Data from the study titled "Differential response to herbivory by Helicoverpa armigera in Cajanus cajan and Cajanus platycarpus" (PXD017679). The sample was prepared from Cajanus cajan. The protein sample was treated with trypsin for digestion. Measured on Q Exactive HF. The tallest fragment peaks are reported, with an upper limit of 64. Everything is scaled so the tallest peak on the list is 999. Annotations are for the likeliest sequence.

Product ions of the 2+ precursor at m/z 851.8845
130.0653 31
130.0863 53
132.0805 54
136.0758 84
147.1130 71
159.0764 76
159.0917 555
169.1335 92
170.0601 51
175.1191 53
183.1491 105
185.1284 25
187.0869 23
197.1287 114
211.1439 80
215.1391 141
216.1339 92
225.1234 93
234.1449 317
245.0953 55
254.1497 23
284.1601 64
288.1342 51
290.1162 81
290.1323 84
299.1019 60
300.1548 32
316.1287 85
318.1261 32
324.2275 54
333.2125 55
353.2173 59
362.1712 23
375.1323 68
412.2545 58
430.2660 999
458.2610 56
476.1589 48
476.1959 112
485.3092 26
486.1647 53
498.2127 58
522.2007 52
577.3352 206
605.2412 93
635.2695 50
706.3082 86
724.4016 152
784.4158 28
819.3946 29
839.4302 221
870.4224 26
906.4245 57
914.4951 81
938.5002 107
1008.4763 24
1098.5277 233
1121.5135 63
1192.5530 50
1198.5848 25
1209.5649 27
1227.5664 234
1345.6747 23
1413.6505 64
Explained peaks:
m/z 130.09: y1-17
m/z 147.11: y1
m/z 159.08: b2
m/z 159.09: immonium W
m/z 169.13: int(PV-28)
m/z 197.13: int(PV)
m/z 216.13: y2-18
m/z 234.14: y2
m/z 284.16: int(PVS)
m/z 288.13: int(WE-28)
m/z 290.12: b3
m/z 290.13: int(MW-28)
m/z 316.13: int(WE)
m/z 318.13: int(MW)
m/z 333.21: y3
m/z 362.17: int(VDF)
m/z 375.13: int(C[Carbamidomethyl]VD)
m/z 412.25: y4-18
m/z 430.27: y4
m/z 476.16: int(WEC[Carbamidomethyl])
m/z 476.20: b4
m/z 522.20: int(C[Carbamidomethyl]VDF)
m/z 577.34: y5
m/z 605.24: b5
m/z 724.40: y6
m/z 839.43: y7
m/z 938.50: y8
m/z 1098.53: y9
m/z 1209.56: y10-18
m/z 1227.57: y10
m/z 1413.65: y11
Top hit: TGMWEC[Carbamidomethyl]VDFFPVSK, probability 0.99
Molecular formula: C78H111N17O22S2 | Calculated monoisotopic mass: 1701.7531 Da | Precursor error: +0.8 ppm | Intensity explained: 72% | Bond coverage: 12 of 13 | Organism: Cajanus cajan | Observed mass: 1701.754 Da | Order taken from the database: T1-G2